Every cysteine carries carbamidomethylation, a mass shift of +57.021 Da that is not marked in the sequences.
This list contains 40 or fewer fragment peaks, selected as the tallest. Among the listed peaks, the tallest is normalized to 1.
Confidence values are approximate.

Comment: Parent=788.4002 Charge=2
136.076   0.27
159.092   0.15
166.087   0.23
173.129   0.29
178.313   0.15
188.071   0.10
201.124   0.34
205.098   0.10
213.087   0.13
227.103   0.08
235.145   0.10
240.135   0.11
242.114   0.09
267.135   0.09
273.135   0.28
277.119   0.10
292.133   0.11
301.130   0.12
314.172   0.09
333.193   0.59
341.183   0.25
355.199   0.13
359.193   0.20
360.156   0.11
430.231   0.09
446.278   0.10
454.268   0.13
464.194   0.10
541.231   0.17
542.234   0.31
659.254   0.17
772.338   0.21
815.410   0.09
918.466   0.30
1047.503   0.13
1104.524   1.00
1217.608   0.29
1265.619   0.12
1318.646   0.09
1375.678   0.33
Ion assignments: 159.092 -> imm W, 173.129 -> a2, 201.124 -> b2, 205.098 -> y1, 240.135 -> b3-H2O, 333.193 -> y2, 341.183 -> b4-H2O, 359.193 -> b4, 446.278 -> y3, 454.268 -> b5-H2O, 918.466 -> y7, 1047.503 -> y8, 1104.524 -> y9, 1217.608 -> y10, 1318.646 -> y11, 1375.678 -> y12
Best match: VTGTIGEDEDLIKW [99%]
Modifications: none | Chemical formula: C70H110N16O25 | Calculated monoisotopic mass: 1574.7828 Da | Cleavages seen: 9 of 13 | Order not shown by the fragments: V1-T2, D8-L11

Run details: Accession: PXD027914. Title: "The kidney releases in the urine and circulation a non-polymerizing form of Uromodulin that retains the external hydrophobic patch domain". Organism: Homo sapiens. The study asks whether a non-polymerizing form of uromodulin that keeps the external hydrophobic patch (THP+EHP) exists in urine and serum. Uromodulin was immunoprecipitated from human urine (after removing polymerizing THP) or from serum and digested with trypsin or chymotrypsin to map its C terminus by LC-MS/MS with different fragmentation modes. Protease for the digest: chymotrypsin. The experiment used HCD for fragmentation.